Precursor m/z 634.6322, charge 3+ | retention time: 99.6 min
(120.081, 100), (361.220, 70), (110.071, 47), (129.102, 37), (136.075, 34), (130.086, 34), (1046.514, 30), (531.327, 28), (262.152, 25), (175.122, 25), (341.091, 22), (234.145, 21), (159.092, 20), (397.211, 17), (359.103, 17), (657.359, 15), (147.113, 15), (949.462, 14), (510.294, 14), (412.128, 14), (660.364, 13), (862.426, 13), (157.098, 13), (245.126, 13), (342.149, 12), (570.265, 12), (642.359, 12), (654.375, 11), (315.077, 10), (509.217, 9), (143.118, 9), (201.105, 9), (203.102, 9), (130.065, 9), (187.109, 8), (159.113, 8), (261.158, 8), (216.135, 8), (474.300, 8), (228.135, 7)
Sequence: M(+15.99)WLNGTHPSSDEGIVSR
Probability: 85%
Also possible: MW(+15.99)LNGTHPSSDEGIVSR [10%]
Mods: oxidation on M1; Mass error: +0.5 ppm; Cleavages seen: 9 of 16; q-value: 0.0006; Taxon: Homo sapiens; Observed mass: 1900.875 Da; Peptide ends: one end was not made by the enzyme; Order taken from the database: M1-H7, S10-D11
Ion assignments under the best match:
immonium H	110.07
immonium W	159.09
y1	175.12
y2-NH3	245.13
y2	262.15
y3	361.22
y4	474.30
y5	531.33
y6-H2O	642.36
y6	660.36
y8	862.43
y9	949.46
y10	1046.51

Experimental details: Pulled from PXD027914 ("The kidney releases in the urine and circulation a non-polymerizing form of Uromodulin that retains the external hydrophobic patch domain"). Species sampled: Homo sapiens. Sample details: material: urine; method: Orbitrap Exploris 480, FAIMS 3 compensation voltages, 180 min gradient. Peptides were generated by digestion with trypsin. The peptide ions were fragmented by HCD.